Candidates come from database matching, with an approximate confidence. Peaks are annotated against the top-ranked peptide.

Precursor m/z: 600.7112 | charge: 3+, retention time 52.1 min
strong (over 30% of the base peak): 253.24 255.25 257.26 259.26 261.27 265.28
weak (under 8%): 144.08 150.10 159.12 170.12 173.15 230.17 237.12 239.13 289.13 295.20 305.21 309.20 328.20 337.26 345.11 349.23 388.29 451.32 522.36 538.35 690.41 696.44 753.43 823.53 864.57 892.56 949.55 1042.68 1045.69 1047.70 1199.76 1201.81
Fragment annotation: tag ion 305.21; y1+ 451.32; y2+ 538.35; y4+ 753.43; y6+ 949.55
Hits:
- [+304.2071]-NK[+304.2071]PVTNSK[+304.2071], probability 90%
PTMs: a TMTpro tag on the N-terminus, a TMTpro tag on K2 and a TMTpro tag on K8; Formula: C61[13C]21H141N15[15N]6O22; Precursor error: +1.7 ppm; Matched intensity: 2%; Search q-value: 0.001; Order not shown by the fragments: N1-K2, P3-V4, T5-N6

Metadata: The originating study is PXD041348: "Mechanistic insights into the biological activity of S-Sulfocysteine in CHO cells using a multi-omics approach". The sample is from Cricetulus griseus. Sample conditions: run type: fraction series; strain: CHO-K1 GS; material: cells; extract: tryptic peptides, high pH reversed-phase fraction; fraction: fraction 4. Protein cleavage by trypsin. Spectra were acquired on timsTOF Pro.